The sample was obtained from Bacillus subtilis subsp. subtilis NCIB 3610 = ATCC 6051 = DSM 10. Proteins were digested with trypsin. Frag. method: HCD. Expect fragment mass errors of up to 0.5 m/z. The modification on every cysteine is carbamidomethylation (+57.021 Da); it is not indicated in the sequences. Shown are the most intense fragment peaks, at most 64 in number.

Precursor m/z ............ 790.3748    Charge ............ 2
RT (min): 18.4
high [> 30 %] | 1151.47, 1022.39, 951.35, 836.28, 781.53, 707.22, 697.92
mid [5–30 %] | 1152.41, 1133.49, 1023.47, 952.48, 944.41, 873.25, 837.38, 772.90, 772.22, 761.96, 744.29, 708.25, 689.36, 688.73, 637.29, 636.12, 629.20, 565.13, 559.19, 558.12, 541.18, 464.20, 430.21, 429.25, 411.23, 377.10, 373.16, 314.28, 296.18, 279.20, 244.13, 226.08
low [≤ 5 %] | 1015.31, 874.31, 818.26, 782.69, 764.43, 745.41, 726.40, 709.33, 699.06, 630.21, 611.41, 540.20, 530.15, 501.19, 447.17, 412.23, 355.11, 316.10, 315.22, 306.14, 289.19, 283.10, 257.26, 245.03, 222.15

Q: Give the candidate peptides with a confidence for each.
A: GKKDEADEAATSAMR, probability 99%

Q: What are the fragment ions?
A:
ion	m/z
y2-NH3	289.19
b3-H2O	296.18
y2	306.14
b3	314.28
y3	377.10
b4-H2O	411.23
b4	429.25
b4+i	430.21
y4-NH3	447.17
y4	464.20
a5	530.15
b5-H2O	540.20
b5-NH3	541.18
b5	558.12
y5	565.13
b6-H2O	611.41
b6	629.20
b6+i	630.21
y6	636.12
y6+i	637.29
y13-H2O^2	688.73
y13^2	697.92
y7	707.22
y7+i	708.25
b7-H2O	726.40
b7	744.29
b7+i	745.41
y14^2	761.96
precursor-H2O^2	781.53
y8-H2O	818.26
y8	836.28
y8+i	837.38
b8	873.25
b8+i	874.31
b9	944.41
y9	951.35
y9+i	952.48
b10	1015.31
y10	1022.39
y10+i	1023.47
y11-H2O	1133.49
y11	1151.47
y11+i	1152.41

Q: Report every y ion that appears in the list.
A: y2, y3, y4, y5, y6, y7, y8, y9, y10, y11, y13 and y14.

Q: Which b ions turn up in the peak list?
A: b3, b4, b5, b6, b7, b8, b9 and b10.

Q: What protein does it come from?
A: Fructose-1,6-bisphosphatase class 2 (glpX, Q03224), residues 27 to 41.